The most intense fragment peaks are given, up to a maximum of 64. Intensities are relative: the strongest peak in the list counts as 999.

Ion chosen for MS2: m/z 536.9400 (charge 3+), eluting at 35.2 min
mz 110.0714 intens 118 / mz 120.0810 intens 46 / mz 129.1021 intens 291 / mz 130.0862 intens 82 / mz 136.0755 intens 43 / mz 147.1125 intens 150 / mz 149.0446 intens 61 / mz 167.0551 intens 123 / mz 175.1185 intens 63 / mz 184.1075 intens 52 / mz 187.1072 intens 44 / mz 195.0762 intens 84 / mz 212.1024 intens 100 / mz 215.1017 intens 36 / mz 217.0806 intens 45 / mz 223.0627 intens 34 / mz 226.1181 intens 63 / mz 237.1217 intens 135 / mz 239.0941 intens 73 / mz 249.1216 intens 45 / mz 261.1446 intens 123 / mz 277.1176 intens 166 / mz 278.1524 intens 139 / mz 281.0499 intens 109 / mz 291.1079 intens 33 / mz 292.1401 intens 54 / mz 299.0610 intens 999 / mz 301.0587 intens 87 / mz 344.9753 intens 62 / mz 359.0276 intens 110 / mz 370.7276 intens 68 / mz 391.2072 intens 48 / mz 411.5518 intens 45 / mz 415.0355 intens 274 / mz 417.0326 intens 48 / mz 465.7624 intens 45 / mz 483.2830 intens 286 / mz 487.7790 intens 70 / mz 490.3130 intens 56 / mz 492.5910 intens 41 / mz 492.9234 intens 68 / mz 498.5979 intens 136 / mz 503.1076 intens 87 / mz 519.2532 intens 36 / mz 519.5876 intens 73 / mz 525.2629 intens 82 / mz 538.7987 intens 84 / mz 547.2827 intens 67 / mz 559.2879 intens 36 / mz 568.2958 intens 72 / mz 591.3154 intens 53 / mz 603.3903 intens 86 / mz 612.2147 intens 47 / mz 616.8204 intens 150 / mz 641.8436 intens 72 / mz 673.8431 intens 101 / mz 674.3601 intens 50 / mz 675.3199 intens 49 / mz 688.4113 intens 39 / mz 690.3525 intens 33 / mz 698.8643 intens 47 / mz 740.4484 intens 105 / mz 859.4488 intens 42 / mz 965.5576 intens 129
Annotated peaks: y1 +K 147.11, y2 +M 278.15, y5 +LLV 603.39, y6 +H 740.45, y6 2+ 370.73, y8 +PQ 965.56, y8 2+ 483.28, y10 2+ +SE 591.32, y11 2+ +T 641.84, b2 +NP 212.10, y1-H2O 129.10, y1-NH3 130.09, y9-H2O 2+ 538.80, y12-H2O 2+ 690.35, b2-NH3 195.08, a2 184.11, int PQHLLV 688.41, H immonium 110.07
Proposed peptide: NPN(deam)TSEPQHLLVMK, more likely than not; alternatively N(deam)PNTSEPQHLLVMK, less likely; alternatively NPNTSEPQHLLVMK picked at isotope +1, less likely
Organism: Homo sapiens | Precursor neutral mass: 1607.798 Da

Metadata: Source species: Homo sapiens. The enzyme used for digestion was trypsin. Tandem mass spectra were obtained by HCD.